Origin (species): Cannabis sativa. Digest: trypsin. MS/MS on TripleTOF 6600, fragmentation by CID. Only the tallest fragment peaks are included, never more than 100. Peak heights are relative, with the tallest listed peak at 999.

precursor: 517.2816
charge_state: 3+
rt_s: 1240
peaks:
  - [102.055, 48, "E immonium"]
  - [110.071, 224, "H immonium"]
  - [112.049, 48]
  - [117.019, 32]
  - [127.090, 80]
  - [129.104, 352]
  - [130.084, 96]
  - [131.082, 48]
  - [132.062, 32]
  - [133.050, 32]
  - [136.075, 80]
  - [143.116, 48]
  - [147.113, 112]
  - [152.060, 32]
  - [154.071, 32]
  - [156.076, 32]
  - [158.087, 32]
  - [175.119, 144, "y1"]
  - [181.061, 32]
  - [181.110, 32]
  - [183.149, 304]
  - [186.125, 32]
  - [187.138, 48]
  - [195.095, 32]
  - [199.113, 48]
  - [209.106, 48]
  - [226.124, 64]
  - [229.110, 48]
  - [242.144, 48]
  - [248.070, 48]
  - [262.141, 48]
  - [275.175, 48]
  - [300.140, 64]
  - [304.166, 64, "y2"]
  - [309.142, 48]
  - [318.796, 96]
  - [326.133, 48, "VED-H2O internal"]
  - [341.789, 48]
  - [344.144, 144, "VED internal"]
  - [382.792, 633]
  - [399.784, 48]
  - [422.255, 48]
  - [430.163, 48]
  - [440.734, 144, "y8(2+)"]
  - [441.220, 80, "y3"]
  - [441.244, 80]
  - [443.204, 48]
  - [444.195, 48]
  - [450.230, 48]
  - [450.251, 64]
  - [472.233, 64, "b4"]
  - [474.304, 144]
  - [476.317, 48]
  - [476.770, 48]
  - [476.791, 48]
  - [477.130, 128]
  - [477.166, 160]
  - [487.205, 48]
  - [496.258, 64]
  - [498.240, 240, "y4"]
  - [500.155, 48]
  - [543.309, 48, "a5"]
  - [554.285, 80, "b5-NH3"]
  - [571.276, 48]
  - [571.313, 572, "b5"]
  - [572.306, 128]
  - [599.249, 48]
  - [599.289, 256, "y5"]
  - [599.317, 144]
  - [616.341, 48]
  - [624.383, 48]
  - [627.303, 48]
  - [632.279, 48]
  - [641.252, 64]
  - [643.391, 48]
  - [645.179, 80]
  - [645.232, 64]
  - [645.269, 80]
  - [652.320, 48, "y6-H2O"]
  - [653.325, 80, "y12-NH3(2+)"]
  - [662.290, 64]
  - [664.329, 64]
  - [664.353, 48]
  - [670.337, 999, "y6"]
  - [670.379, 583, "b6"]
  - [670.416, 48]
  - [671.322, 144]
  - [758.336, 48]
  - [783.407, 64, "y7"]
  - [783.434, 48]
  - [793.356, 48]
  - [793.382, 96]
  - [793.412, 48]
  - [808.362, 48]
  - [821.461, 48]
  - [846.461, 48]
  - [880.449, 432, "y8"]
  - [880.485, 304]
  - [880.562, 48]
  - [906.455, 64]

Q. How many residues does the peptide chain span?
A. Length: 14 residues.

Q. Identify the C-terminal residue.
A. R, that is, arginine.

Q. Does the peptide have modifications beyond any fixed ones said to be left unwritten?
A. No, none.

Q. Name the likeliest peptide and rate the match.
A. KVEDVVPIATGHER 99%

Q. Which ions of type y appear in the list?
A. y1, y2, y3, y4, y5, y6, y7 and y8.

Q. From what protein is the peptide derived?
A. (6-4)DNA photolyase (A0A803P013), residues 959 to 972; the same sequence is also encoded elsewhere (other genes: 1).

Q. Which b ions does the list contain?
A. b4, b5 and b6.